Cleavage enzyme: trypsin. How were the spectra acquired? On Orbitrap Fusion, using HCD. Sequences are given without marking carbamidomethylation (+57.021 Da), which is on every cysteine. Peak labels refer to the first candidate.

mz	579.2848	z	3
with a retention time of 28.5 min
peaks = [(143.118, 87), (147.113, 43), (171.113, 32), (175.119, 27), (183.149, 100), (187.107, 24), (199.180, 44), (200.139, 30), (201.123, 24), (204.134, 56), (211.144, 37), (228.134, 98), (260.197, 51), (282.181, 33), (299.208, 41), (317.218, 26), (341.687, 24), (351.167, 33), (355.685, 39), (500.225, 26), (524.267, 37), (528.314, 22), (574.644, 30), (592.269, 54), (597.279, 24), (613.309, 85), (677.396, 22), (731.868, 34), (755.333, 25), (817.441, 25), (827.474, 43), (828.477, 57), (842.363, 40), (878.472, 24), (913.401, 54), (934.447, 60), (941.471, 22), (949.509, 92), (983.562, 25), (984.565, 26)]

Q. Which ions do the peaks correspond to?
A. 175.119 y1 +R | 592.269 y5 | 755.333 y6 +Y | 842.363 y7 +S | 913.401 y8 +A | 500.225 b5 | 613.309 b6 +I | 355.685 b7++ +P | 282.181 PIA internal

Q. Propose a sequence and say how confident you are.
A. AGHAYIPIASYSNSER
ID confidence: very high

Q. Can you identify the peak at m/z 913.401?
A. m/z 913.401 is y8: the last 8 residues (ASYSNSER), charge 1+.

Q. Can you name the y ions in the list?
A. y1, y5, y6, y7 and y8.

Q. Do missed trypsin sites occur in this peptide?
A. There are none.

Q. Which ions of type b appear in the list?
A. b5, b6 and b7.